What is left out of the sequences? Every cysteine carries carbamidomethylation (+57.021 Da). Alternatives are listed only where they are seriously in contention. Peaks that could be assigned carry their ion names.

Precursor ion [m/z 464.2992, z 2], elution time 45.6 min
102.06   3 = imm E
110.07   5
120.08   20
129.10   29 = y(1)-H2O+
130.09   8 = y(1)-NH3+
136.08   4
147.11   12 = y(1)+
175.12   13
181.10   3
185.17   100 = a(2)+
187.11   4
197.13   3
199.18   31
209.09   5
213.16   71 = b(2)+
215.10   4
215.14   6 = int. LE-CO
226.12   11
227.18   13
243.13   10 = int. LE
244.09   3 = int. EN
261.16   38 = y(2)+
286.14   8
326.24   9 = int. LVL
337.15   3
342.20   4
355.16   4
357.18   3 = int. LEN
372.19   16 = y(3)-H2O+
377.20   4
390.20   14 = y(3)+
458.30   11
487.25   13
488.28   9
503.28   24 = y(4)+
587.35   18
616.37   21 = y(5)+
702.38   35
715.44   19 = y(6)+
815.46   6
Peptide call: VLVLLENK
How sure: 0.99
Chemical formula: C43H78N10O12; Matched intensity: 62%; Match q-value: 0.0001; From protein: Ion-translocating oxidoreductase complex subunit B (rnfB, A0AAE6IX08); Observed mass: 926.584 Da
Probably mixed in: LLDVALER (2+), giving y(1)+ 175.12, b(2)+ 227.18, b(3)+ 342.20, y(4)+ 488.28, y(5)+ 587.35, y(6)+ 702.38, y(7)+ 815.46

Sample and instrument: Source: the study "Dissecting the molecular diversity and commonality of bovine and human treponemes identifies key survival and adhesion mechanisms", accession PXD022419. Sample details: material: cell pellet. Proteins were subjected to digestion with trypsin. Run on Q Exactive.